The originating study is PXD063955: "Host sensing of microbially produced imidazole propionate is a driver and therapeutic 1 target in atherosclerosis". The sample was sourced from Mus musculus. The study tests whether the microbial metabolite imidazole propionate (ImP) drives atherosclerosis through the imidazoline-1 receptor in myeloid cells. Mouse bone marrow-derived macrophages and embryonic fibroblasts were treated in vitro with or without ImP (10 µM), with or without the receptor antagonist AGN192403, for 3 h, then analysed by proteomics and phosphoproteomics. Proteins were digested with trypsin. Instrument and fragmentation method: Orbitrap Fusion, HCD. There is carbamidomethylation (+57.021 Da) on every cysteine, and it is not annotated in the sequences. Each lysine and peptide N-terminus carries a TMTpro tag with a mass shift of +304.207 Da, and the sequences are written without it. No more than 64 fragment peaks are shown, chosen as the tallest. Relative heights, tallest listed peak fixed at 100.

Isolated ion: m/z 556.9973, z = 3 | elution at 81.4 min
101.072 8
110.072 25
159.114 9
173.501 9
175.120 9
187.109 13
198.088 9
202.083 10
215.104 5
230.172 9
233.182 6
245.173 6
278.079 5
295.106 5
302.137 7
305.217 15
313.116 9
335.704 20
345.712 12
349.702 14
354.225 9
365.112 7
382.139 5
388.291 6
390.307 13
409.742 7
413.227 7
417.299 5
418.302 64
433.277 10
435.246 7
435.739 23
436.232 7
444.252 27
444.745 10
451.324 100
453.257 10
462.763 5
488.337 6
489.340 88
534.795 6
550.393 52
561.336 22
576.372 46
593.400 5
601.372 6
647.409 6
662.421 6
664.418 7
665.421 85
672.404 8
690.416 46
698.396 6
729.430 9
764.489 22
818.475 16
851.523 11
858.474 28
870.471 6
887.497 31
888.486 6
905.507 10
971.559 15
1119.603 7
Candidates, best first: {"IASNQSVDVK": "99%"}
Theoretical neutral mass: 1667.9703 Da; Mass error: -0.2 ppm; Share of listed intensity explained: 63%; Cleavages seen: 9 of 9; Observed mass: 1667.970 Da; Order not fixed by the main ion series: none
Annotation: 451.324: y1; 550.393: y2; 665.421: y3; 764.489: y4; 851.523: y5; 418.302: b1; 489.340: b2; 576.372: b3; 690.416: b4; 818.475: b5; 905.507: b6; 1119.603: b8; 647.409: y3-18; 672.404: b4-18; 887.497: b6-18; 888.486: b6-17; 390.307: a1; 662.421: a4; 159.114: internal-SV-28; 187.109: internal-SV; 202.083: internal-SN; 215.104: internal-VD; 302.137: internal-SVD; 101.072: immonium Q; 305.217: intact tag